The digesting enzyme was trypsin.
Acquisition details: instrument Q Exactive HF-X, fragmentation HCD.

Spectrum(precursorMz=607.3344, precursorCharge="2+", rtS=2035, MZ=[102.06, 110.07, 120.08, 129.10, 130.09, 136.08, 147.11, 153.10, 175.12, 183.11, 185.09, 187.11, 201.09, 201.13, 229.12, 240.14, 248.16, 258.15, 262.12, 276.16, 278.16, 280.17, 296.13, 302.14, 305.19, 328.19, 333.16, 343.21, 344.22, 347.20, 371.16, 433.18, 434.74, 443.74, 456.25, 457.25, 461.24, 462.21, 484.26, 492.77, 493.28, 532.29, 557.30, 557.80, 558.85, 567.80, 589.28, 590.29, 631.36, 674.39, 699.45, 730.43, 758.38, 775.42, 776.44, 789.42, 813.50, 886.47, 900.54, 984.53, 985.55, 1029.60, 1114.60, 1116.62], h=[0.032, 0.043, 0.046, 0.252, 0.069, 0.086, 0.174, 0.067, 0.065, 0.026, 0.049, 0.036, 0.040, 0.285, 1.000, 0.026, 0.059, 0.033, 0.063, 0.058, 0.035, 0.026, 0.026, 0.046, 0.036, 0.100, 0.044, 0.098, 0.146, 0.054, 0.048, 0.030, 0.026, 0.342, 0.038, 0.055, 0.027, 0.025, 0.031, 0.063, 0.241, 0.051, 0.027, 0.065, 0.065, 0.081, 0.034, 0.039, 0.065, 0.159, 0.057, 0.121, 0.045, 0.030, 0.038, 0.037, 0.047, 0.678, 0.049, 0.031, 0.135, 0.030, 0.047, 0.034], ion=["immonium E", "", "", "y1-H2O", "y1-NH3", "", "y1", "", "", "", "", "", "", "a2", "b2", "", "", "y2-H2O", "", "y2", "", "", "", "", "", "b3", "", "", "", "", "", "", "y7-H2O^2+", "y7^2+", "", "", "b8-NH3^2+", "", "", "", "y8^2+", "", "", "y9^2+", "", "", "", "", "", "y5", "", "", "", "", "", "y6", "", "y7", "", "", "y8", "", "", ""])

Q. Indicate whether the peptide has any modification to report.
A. Nope.

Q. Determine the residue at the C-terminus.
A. Lysine, i.e. K.

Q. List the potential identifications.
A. VEVPDERLEK, near certain

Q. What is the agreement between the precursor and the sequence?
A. The expected m/z is 607.3248, making the error +15.8 ppm.

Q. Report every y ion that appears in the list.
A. y1, y2, y5, y6, y7, y8 and y9.